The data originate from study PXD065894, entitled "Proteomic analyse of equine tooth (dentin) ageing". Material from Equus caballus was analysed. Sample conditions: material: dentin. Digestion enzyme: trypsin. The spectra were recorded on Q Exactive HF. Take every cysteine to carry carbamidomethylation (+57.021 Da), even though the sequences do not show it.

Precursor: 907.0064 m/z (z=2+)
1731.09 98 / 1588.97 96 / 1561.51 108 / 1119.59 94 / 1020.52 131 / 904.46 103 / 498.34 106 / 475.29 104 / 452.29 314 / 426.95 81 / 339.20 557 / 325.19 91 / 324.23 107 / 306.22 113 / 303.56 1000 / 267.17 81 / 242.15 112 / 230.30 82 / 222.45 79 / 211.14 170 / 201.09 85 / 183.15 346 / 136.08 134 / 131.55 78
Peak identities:
PLQ internal 339.20
a2 183.15
b4 452.29
b2 211.14
y9 1020.52
b3-H2O 306.22
b3 324.23
y4 475.29
y10 1119.59
Best hit: LPLQIEVSDTELSQIK, probability 85%
Mods: none; Calculated mass: 1811.9880 Da; Share of listed intensity explained: 45%; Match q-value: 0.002; Protein: Transmembrane protein 132C (TMEM132C, A0A9L0TS25); Location: 530-545; Order not shown by the fragments: L1-P2, I5-E6, S8-L12, S13-K16